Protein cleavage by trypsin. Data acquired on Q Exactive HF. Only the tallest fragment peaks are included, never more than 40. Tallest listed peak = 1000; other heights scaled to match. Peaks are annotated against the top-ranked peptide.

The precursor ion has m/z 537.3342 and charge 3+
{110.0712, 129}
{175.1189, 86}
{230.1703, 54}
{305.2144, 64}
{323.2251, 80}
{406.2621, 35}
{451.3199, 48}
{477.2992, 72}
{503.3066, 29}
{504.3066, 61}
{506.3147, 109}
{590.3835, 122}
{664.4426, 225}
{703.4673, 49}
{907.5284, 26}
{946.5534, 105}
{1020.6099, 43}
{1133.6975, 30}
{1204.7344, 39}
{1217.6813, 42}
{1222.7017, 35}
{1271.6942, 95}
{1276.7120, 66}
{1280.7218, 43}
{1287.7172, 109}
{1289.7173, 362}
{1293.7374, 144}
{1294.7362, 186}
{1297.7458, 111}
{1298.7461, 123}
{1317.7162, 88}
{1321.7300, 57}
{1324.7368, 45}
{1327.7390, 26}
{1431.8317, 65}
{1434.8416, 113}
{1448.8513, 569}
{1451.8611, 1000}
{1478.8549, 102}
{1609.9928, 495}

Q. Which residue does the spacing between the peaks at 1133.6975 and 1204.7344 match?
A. The distance between the peaks is 71.0369, which fits the residue mass of alanine (A), 71.0371.

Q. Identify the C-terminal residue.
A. The residue is arginine (R).

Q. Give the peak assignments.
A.
m/z 175.12: y1
m/z 305.21: tag ion
m/z 406.26: b1
m/z 477.30: b2
m/z 590.38: b3
m/z 664.44: y3
m/z 703.47: b4
m/z 907.53: y5
m/z 946.55: b6
m/z 1020.61: y6
m/z 1133.70: y7
m/z 1204.73: y8
m/z 1609.99: precursor

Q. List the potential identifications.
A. [+304.2071]-TALLQDGK[+304.2071]R
Estimated confidence: 0.99
Other possibilities: none close

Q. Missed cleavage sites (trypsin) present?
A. 1 missed, following K8.

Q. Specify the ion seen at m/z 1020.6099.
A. The peak at m/z 1020.6099 belongs to y6, i.e. the last 6 residues (LQDGKR), charge 1+.

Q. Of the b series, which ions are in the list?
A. b1, b2, b3, b4 and b6.

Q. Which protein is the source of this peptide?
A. Protein DPCD (Dpcd, Q6AYM4), residues 16 to 24.